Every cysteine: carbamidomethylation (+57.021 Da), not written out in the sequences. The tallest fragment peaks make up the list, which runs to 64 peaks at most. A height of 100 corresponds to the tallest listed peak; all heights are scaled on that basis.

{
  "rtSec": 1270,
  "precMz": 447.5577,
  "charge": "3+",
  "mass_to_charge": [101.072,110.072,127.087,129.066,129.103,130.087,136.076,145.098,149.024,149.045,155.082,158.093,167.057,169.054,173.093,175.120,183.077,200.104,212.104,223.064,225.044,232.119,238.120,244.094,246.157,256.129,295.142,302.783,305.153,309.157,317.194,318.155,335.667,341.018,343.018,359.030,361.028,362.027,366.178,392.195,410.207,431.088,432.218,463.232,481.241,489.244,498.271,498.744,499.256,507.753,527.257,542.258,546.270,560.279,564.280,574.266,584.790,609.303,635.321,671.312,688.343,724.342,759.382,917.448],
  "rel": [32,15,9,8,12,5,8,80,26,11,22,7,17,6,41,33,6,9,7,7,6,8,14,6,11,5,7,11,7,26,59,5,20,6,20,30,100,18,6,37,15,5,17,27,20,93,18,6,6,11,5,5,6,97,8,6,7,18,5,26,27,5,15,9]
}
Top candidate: TAPGPGTAQAGDAAR
Estimated confidence: near certain, 99%
Competing matches: none close
Calculated monoisotopic mass: 1339.6480 Da
Precursor error: +2.4 ppm
Bond coverage: 12 of 14
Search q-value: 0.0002
Precursor neutral mass: 1339.651 Da
Stretches of unproven order: T1-A2, P3-G4
Matched peaks: imm. Q (101.072), int(AG) (129.066), a2+ (145.098), b2-H2O+ (155.082), y1-NH3+ (158.093), b2+ (173.093), y1+ (175.120), int(AQ) (200.104), int(GPG) (212.104), int(PGT-H2O) (238.120), int(AGD) (244.094), y2+ (246.157), int(PGT) (256.129), b4-H2O+ (309.157), y3+ (317.194), y7-H2O++ (335.667), int(PGPGT) (410.207), y4+ (432.218), b6-H2O+ (463.232), b6+ (481.241), y5+ (489.244), y11-H2O++ (498.744), y11++ (507.753), y12-H2O++ (527.257), y6+ (560.279), b7-H2O+ (564.280), y13++ (584.790), b8-H2O+ (635.321), y7-NH3+ (671.312), y7+ (688.343), y8+ (759.382), y10+ (917.448)

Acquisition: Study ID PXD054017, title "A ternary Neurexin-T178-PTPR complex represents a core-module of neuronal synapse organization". Species in the dataset: Mus musculus and Rattus norvegicus. Digestion was done with trypsin. For these spectra the fragmentation method was HCD.